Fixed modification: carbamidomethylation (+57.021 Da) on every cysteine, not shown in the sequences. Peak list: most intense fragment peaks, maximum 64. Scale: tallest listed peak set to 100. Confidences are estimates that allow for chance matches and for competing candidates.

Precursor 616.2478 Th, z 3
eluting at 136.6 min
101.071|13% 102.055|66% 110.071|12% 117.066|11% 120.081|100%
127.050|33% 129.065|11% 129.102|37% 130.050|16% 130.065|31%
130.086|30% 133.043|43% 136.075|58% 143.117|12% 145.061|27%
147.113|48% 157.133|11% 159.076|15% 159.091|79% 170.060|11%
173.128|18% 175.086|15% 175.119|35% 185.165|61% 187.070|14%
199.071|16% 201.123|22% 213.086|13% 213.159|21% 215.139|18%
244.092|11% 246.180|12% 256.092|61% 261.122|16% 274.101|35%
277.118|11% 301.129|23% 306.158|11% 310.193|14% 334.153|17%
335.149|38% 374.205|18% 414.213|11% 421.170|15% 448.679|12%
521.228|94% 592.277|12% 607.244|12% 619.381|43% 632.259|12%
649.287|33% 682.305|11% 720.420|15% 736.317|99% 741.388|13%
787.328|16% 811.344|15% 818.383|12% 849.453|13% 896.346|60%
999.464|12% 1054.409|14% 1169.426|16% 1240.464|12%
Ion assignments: 175.119 = y1 +R, 335.149 = y2 +C, 521.228 = y3 +W, 261.122 = y3++, 649.287 = y4 +Q, 736.317 = y5 +S, 896.346 = y6 +C, 448.679 = y6++, 1054.409 = y8 +GT, 1169.426 = y9 +D, 1240.464 = y10 +A, 787.328 = y12++ +FW, 145.061 = b2 +GS, 274.101 = b3 +E, 421.170 = b4 +F, 607.244 = b5 +W, 632.259 = y4-NH3, 127.050 = b2-H2O, 256.092 = b3-H2O, 117.066 = a2, 159.076 = GT internal, 187.070 = AD internal, 244.092 = ADG internal, 277.118 = EF internal, 306.158 = FW-CO internal, 334.153 = FW internal, 101.071 = immonium Q, 102.055 = immonium E, 120.081 = immonium F, 133.043 = immonium C(cam), 159.091 = immonium W
Proposed peptide: GSEFWADGTCSQWCR 0.99
Mods: only the fixed ones; Chemical formula: C78H107N23O26S2; Monoisotopic mass: 1845.7199 Da; Intensity explained: 60%; Neutral mass: 1845.722 Da; Residues whose order the peaks leave open: G1-S2, G8-T9

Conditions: Sample source (organism): Homo sapiens. Ions fragmented via HCD.